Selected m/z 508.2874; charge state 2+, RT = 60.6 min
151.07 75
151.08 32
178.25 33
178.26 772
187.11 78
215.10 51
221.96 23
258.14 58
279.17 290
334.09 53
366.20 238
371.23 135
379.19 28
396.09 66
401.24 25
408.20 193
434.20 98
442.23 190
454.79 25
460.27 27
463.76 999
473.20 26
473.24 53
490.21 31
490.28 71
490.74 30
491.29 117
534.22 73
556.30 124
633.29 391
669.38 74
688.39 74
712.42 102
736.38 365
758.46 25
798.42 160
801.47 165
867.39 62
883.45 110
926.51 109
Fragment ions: y4 = 460.27 | y6 +EV = 688.39 | y7 +I = 801.47 | y7(2+) = 401.24 | b2 +DV = 215.10 | b5 +IEV = 556.30 | b6 +I = 669.38 | b7 +E = 798.42 | b8 +K = 926.51 | b8(2+) = 463.76 | a2 = 187.11 | internal-IEK = 371.23
Possible identities:
1) DVIEVIEKA (confidence 0.99)
Mods: none
Formula: C45H78N10O16
Theoretical neutral mass: 1014.5597 Da
Precursor mass error: +0.5 ppm
Share of listed intensity explained: 36%
Cleavages seen: 6 of 8
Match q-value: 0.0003
Protein match: DNA-directed RNA polymerase II subunit RPB1 (POLR2A, P24928)
Measured neutral mass: 1014.560 Da

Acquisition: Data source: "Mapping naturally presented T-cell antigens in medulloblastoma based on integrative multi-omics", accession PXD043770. This sample is of Homo sapiens origin. Experimental condition: material: brain tumor tissue; clinical group: medulloblastoma; extract: HLA class I immunoprecipitation (W6/32). Data were acquired on peptides that had not been treated with a protease. Spectra were acquired by CID fragmentation; the instrument was Orbitrap Fusion Lumos.